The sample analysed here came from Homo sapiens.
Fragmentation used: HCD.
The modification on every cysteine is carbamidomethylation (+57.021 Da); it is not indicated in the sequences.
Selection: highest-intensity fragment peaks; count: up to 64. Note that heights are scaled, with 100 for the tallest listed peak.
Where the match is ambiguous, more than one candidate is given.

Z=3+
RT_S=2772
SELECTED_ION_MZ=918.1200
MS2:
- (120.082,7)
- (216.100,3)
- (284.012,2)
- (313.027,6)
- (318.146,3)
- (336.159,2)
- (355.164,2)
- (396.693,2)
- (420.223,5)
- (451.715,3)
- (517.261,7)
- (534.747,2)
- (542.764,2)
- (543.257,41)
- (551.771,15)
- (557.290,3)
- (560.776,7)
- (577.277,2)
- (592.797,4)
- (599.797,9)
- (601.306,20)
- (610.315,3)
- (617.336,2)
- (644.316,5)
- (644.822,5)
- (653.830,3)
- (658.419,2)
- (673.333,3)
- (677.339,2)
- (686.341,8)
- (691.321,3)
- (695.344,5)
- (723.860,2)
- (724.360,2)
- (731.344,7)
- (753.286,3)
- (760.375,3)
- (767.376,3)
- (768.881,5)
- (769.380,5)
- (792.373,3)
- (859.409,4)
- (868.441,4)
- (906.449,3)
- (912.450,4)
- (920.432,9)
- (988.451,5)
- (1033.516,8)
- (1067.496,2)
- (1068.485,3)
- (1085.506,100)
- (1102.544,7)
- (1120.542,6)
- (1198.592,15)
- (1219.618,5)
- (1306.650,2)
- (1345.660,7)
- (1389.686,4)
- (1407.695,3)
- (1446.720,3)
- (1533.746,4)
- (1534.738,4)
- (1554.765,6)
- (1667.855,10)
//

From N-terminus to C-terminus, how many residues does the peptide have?
A total of 24 residues.

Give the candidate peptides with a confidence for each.
* REYQNTQLSVSTFLPEQSSHGTSR 0.99

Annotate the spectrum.
120.082: imm. F, 216.100: int(NT), 318.146: int(STF-H2O), 336.159: int(STF), 355.164: int(PEQ), 396.693: b6^2+, 420.223: y4, 451.715: b7-H2O^2+, 517.261: b8^2+, 534.747: y10-NH3^2+, 543.257: y10^2+, 551.771: b9-H2O^2+, 557.290: y5, 560.776: b9^2+, 577.277: b4, 599.797: y11^2+, 601.306: b10-H2O^2+, 610.315: b10^2+, 644.316: y6, 644.822: b11-H2O^2+, 653.830: b11^2+, 673.333: y12^2+, 691.321: b5, 695.344: b12-H2O^2+, 723.860: y13^2+, 724.360: y13^2+ M+1, 731.344: y7, 767.376: y14^2+, 768.881: b13-H2O^2+, 769.380: b13-NH3^2+, 792.373: b6, 859.409: y8, 912.450: p-NH3^3+, 920.432: b7, 988.451: y9, 1033.516: b8, 1067.496: y10-H2O, 1068.485: y10-NH3, 1085.506: y10, 1102.544: b9-H2O, 1120.542: b9, 1198.592: y11, 1219.618: b10, 1306.650: b11, 1345.660: y12, 1389.686: b12-H2O, 1407.695: b12, 1446.720: y13, 1533.746: y14, 1534.738: y14 M+1, 1554.765: b13, 1667.855: b14

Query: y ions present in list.
y4, y5, y6, y7, y8, y9, y10, y11, y12, y13 and y14.

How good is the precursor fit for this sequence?
Calculated m/z 918.1144 implies an error of +6.1 ppm.